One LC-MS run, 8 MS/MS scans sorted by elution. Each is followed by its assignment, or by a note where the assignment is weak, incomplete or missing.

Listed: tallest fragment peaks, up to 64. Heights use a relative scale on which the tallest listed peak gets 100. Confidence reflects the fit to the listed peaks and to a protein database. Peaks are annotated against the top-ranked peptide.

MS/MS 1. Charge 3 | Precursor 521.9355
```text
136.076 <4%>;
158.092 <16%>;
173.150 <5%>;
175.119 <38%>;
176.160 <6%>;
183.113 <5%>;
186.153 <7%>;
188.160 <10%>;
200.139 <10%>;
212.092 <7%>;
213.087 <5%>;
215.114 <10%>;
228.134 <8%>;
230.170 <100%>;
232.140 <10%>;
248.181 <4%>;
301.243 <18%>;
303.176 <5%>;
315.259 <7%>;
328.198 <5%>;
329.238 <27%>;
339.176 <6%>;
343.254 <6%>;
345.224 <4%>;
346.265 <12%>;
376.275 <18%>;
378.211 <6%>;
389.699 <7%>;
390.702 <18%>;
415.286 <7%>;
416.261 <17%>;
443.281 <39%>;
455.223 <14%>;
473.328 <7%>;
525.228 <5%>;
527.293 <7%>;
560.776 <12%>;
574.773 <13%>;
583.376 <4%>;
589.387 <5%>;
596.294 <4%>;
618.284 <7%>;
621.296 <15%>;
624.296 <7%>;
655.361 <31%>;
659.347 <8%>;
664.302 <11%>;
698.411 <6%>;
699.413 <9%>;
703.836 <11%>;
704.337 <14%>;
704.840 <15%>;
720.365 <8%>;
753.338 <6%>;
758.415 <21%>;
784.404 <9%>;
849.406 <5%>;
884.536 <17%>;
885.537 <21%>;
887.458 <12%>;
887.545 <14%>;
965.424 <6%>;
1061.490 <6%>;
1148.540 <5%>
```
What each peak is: nothing assigned
Best hit: unassigned

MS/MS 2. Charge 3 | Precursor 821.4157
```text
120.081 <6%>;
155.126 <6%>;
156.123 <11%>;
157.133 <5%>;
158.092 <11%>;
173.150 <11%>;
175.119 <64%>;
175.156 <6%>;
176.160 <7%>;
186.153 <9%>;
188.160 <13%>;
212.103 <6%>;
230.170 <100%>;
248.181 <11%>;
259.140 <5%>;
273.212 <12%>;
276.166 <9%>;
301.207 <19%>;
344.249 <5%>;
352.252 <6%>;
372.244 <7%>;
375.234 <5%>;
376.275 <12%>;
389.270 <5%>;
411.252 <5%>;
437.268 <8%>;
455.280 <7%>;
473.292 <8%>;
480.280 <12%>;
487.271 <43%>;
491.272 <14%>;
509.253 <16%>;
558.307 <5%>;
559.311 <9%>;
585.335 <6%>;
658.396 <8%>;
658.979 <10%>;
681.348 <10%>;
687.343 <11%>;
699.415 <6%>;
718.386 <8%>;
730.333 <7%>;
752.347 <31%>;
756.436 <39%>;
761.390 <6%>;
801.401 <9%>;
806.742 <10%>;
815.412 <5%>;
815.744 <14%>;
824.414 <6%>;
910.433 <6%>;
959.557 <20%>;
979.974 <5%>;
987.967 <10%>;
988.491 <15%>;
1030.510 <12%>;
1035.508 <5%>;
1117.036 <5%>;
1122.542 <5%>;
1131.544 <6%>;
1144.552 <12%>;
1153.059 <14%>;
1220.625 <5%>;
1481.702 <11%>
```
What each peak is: 175.119 = y1 +R | 276.166 = y2 +T | 375.234 = y3 +V | 699.415 = y6 +PNL | 756.436 = y7 +G | 1220.625 = y11 | 1481.702 = y13 +TC[+57.0215] | 988.491 = y15++ +K[+229.1629]D[+21.9819] | 301.207 = b1 +[+229.1629]-A | 372.244 = b2 +A | 487.271 = b3 +D | 491.272 = b5++ +K[+229.1629]D[+21.9819] | 987.967 = b14++ | 158.092 = y1-NH3 | 259.140 = y2-NH3 | 585.335 = y5-NH3 | 979.974 = y15-NH3++ | 1035.508 = b15-H2O++ | 273.212 = a1 | 344.249 = a2 | 815.412 = precursor-H2O+++ | 815.744 = precursor-NH3+++ | 212.103 = internal PN | 473.292 = internal DK[+229.1629] | 120.081 = immonium F | 230.170 = cleaved tag
Best hit: [+229.1629]-AADK[+229.1629]DTC[+57.0215]FSTEGPNLVTR with a sodium ion in place of a proton (+21.982 Da) (unlocalised)
Assignment confidence: 90%
Alternative assignments: n/a
From protein: Albumin (Alb, P07724)
Taxon: Mus musculus

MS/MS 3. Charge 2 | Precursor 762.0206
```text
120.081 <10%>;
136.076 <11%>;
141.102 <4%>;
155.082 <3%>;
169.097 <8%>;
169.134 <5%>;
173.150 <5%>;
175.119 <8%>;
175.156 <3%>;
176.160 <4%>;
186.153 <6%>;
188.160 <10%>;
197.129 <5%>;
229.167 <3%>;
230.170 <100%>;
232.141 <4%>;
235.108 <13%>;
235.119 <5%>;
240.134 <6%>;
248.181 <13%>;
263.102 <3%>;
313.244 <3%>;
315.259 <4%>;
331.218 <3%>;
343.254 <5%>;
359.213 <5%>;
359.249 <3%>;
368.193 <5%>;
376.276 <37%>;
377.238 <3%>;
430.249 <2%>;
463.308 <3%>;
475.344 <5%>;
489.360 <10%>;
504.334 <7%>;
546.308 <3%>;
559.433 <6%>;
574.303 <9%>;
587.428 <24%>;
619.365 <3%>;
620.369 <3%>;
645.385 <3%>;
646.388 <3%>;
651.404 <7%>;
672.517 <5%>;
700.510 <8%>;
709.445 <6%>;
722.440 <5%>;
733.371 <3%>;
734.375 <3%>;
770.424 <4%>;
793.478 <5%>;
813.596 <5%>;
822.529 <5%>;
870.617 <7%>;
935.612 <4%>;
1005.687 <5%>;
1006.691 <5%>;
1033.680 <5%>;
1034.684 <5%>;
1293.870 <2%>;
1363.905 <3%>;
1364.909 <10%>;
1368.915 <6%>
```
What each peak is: 376.276 = y1 +K[+229.1629] | 489.360 = y2 +I | 709.445 = y4 +GY | 822.529 = y5 +L | 935.612 = y6 +I | 587.428 = b1 +[+229.1629]-K[+229.1629] | 700.510 = b2 +I | 813.596 = b3 +L | 870.617 = b4 +G | 1033.680 = b5 +Y | 359.249 = y1-NH3 | 559.433 = a1 | 672.517 = a2 | 1005.687 = a5 | 136.076 = immonium Y | 230.170 = cleaved tag | 1006.691 = a5 M+1 | 1034.684 = b5 M+1
Best hit: [+229.1629]-K[+229.1629]ILGYIK[+229.1629] with an M+1 precursor
Assignment confidence: 99%
Alternative assignments: n/a
Order not shown by the fragments: none

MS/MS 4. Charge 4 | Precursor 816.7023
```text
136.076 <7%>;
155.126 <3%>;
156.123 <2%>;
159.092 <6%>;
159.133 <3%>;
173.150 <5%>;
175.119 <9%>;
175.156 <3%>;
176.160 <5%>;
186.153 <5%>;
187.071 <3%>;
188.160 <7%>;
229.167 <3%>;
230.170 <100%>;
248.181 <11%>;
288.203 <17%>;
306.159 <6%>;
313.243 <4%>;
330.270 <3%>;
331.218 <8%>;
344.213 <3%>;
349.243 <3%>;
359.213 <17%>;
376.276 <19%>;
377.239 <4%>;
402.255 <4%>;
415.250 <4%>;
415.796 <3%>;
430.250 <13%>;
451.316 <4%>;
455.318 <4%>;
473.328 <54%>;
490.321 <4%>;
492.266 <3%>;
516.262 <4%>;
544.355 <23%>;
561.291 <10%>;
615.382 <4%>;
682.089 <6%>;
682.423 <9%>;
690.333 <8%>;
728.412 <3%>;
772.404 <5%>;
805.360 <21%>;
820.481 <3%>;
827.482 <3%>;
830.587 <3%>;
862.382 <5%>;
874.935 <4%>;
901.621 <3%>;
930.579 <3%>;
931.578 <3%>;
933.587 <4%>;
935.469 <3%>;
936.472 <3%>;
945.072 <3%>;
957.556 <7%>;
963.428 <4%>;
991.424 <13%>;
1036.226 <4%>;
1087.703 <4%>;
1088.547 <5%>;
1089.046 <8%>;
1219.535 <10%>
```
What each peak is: 376.276 = y1 +K[+229.1629] | 473.328 = y2 +P | 830.587 = y3 +K[+229.1629] | 415.796 = y3++ | 901.621 = y4 +A | 451.316 = y4++ | 1087.703 = y5 +W | 544.355 = y5++ | 682.089 = y12+++ | 359.213 = b1 +[+229.1629]-E | 430.250 = b2 +A | 561.291 = b3 +M | 690.333 = b4 +E | 805.360 = b5 +D | 862.382 = b6 +G | 991.424 = b7 +E | 1219.535 = b9 +ID | 1088.547 = b16++ | 455.318 = y2-H2O | 331.218 = a1 | 402.255 = a2 | 963.428 = a7 | 187.071 = internal GE | 615.382 = internal WAK[+229.1629] | 159.092 = immonium W | 230.170 = cleaved tag | 682.423 = y12+++ M+1 | 1089.046 = b16++ M+1
Best hit: [+229.1629]-EAMEDGEIDGNK[+229.1629]VTLDWAK[+229.1629]PK[+229.1629] with an M+1 precursor
Assignment confidence: 90%
Alternative assignments: n/a
From protein: Nucleolin (Ncl, P09405)
Taxon: Mus musculus
Order not shown by the fragments: I8-D9, G10-D16

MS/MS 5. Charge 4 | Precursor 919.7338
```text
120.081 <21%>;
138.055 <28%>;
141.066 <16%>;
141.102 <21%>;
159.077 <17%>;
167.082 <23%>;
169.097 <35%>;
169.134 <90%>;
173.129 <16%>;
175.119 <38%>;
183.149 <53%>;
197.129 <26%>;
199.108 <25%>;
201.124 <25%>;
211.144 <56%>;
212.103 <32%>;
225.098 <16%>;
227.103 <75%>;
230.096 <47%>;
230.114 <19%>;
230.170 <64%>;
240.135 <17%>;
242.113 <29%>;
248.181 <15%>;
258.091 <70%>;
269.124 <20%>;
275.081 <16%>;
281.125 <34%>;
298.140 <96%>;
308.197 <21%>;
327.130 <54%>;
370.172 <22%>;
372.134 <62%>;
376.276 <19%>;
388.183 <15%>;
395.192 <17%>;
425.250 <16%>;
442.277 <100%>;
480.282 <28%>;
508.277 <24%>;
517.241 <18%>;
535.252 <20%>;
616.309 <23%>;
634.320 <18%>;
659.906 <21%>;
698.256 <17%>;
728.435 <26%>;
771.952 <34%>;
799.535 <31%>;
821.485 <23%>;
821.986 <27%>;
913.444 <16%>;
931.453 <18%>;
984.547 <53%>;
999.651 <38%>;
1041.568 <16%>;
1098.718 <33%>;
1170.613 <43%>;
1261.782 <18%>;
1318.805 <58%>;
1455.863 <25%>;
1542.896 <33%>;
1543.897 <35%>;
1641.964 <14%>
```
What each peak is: 175.119 = y1 +R | 442.277 = y4 +PGI | 799.535 = y5 +K[+229.1629] | 999.651 = y7 +TV | 1098.718 = y8 +V | 1261.782 = y9 +Y | 1318.805 = y10 +G | 659.906 = y10++ | 1455.863 = y11 +H | 728.435 = y11++ | 1542.896 = y12 +S | 771.952 = y12++ | 1641.964 = y13 +V | 821.485 = y13++ | 984.547 = y16++ +PND | 1041.568 = y17++ +N | 201.124 = b2 +VT | 634.320 = b6 | 931.453 = b9 +PEA | 425.250 = y4-NH3 | 240.135 = b3-H2O | 616.309 = b6-H2O | 913.444 = b9-H2O | 173.129 = a2 | 298.140 = internal PEA | 308.197 = internal PLP | 327.130 = internal PND | 372.134 = internal PC[+57.0215]N | 388.183 = internal TGTQ | 395.192 = internal PEAP | 508.277 = internal PEAPL | 698.256 = internal PC[+57.0215]NPND | 120.081 = immonium F | 230.170 = cleaved tag | 821.986 = y13++ M+1 | 1543.897 = y12 M+1
Best hit: VTGTQFPEAPLPVPC[+57.0215]NPNDVSHGYVTVK[+229.1629]PGIR
Assignment confidence: 90%
Alternative assignments: n/a
From protein: Bifunctional epoxide hydrolase 2 (Ephx2, P34914)
Taxon: Mus musculus
Order not shown by the fragments: V1-T2, G3-F6, P7-A9, P10-C15, P17-D19, T26-V27, P29-I31

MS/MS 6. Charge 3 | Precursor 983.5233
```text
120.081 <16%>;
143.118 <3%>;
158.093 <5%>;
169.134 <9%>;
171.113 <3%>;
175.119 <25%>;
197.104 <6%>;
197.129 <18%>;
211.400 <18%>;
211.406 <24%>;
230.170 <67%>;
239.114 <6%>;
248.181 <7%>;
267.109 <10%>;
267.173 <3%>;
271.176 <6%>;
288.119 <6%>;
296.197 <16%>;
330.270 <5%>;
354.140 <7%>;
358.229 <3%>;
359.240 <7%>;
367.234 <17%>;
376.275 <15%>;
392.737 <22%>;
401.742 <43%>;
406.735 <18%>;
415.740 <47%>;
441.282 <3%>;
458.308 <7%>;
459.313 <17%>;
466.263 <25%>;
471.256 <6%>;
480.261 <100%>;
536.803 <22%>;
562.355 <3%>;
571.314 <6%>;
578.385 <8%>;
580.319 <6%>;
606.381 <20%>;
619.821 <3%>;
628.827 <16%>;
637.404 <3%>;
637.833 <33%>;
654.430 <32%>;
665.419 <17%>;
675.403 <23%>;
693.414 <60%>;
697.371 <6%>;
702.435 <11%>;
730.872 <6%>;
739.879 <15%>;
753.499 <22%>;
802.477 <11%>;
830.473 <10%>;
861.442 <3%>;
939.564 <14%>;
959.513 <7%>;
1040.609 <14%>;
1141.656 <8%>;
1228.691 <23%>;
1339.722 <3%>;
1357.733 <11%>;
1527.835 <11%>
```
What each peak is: 175.119 = y1 +R | 359.240 = y3 +AI | 458.308 = y4 +V | 654.430 = y6 +PV | 753.499 = y7 +V | 939.564 = y9 +GE | 1040.609 = y10 +T | 1141.656 = y11 +T | 1228.691 = y12 +S | 1357.733 = y13 +E | 1527.835 = y15 +GL | 459.313 = b2 +[+229.1629]-KT | 606.381 = b3 +F | 693.414 = b4 +S | 830.473 = b5 +H | 415.740 = b5++ | 959.513 = b6 +E | 480.261 = b6++ | 536.803 = b7++ +L | 580.319 = b8++ +S | 637.833 = b9++ +D | 739.879 = b11++ +FG | 158.093 = y1-NH3 | 271.176 = y2-NH3 | 441.282 = y4-NH3 | 637.404 = y6-NH3 | 1339.722 = y13-H2O | 675.403 = b4-H2O | 406.735 = b5-H2O++ | 471.256 = b6-H2O++ | 571.314 = b8-H2O++ | 628.827 = b9-H2O++ | 730.872 = b11-H2O++ | 330.270 = a1 | 578.385 = a3 | 665.419 = a4 | 802.477 = a5 | 143.118 = internal GL-CO | 169.134 = internal VP-CO | 171.113 = internal GL | 197.129 = internal VP | 239.114 = internal HE-CO | 267.109 = internal HE | 288.119 = internal TGE | 296.197 = internal VPV | 354.140 = internal SHE | 367.234 = internal PVVA | 120.081 = immonium F | 230.170 = cleaved tag
Best hit: [+229.1629]-KTFSHELSDFGLESTTGEVPVVAIR
Assignment confidence: 98%
Alternative assignments: n/a
From protein: Protein disulfide-isomerase A3 (Pdia3, P27773)
Taxon: Mus musculus
Order not shown by the fragments: K1-T2, G17-E18, P20-V21, A23-I24

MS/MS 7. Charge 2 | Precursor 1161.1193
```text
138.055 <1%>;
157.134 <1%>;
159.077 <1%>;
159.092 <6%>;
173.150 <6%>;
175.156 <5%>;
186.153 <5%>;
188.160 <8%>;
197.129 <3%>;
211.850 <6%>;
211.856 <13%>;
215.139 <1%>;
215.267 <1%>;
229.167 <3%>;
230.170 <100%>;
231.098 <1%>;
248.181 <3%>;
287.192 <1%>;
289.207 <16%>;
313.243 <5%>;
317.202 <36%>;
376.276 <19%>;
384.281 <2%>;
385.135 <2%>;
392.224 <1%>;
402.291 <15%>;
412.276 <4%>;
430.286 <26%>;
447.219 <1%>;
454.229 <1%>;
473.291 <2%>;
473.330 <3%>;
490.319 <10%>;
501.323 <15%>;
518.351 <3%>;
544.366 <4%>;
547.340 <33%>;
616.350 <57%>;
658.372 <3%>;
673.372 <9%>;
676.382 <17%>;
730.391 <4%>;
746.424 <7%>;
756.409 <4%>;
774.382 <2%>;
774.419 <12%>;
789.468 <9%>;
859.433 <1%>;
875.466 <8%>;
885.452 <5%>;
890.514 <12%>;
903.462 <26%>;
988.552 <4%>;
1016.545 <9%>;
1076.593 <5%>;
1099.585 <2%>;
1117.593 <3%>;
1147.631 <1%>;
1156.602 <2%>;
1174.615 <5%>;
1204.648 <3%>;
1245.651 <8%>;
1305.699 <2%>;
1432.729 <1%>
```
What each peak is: 376.276 = y1 +K[+229.1629] | 490.319 = y2 +N | 547.340 = y3 +G | 676.382 = y4 +E | 789.468 = y5 +I | 890.514 = y6 +T | 1076.593 = y7 +W | 1147.631 = y8 +A | 1204.648 = y9 +G | 1305.699 = y10 +T | 317.202 = b1 +[+229.1629]-S | 430.286 = b2 +L | 501.323 = b3 +A | 616.350 = b4 +D | 673.372 = b5 +G | 774.419 = b6 +T | 903.462 = b7 +E | 1016.545 = b8 +L | 1117.593 = b9 +T | 1174.615 = b10 +G | 1245.651 = b11 +A | 473.291 = y2-NH3 | 658.372 = y4-H2O | 412.276 = b2-H2O | 756.409 = b6-H2O | 885.452 = b7-H2O | 1099.585 = b9-H2O | 1156.602 = b10-H2O | 289.207 = a1 | 402.291 = a2 | 473.330 = a3 | 746.424 = a6 | 875.466 = a7 | 988.552 = a8 | 159.077 = internal GT | 197.129 = internal LT-H2O | 215.139 = internal LT | 231.098 = internal TE | 159.092 = immonium W | 230.170 = cleaved tag
Best hit: [+229.1629]-SLADGTELTGAWTIEGNK[+229.1629]
Assignment confidence: 99%
Alternative assignments: n/a
From protein: Fatty acid-binding protein, intestinal (Fabp2, P55050)
Taxon: Mus musculus
Order not shown by the fragments: none

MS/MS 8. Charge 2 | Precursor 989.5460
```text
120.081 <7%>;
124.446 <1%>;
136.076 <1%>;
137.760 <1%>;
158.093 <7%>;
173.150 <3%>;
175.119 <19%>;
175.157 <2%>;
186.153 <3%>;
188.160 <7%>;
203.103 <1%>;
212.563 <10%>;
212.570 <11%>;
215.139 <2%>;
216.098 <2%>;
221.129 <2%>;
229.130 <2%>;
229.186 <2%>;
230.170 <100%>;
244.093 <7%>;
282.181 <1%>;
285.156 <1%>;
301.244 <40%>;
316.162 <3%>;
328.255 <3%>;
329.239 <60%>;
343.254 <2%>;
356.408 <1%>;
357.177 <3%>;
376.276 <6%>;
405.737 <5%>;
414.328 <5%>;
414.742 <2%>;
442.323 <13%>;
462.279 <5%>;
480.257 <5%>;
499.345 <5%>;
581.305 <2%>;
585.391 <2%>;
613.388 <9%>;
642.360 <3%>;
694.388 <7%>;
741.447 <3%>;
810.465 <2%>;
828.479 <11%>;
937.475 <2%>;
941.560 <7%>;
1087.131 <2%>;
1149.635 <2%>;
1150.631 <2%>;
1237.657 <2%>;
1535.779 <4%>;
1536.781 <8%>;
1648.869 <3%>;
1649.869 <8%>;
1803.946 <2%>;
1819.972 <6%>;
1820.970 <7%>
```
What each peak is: 175.119 = y1 +R | 480.257 = y4 +FSA | 581.305 = y5 +T | 694.388 = y6 +L | 937.475 = y8 +NE | 1149.635 = y10 +LV | 1535.779 = y14 | 1648.869 = y15 +I | 329.239 = b1 +[+229.1629]-V | 442.323 = b2 +I | 499.345 = b3 +G | 613.388 = b4 +N | 741.447 = b5 +Q | 828.479 = b6 +S | 941.560 = b7 +L | 158.093 = y1-NH3 | 229.130 = y2-NH3 | 316.162 = y3-NH3 | 810.465 = b6-H2O | 301.244 = a1 | 414.328 = a2 | 585.391 = a4 | 215.139 = internal LT | 216.098 = internal QS | 244.093 = internal NE | 285.156 = internal IGN | 357.177 = internal NEL | 120.081 = immonium F | 230.170 = cleaved tag | 1150.631 = y10 M+1 | 1536.781 = y14 M+1 | 1649.869 = y15 M+1
Best hit: [+229.1629]-VIGNQSLVNELTFSAR with an M+1 precursor
Assignment confidence: 80%
Alternative assignments: n/a

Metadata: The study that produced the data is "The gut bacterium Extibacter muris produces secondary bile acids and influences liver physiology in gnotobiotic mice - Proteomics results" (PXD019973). Source species: Mus musculus. Sample conditions: material: liver. The digestion used trypsin. MS instrument: Q Exactive HF.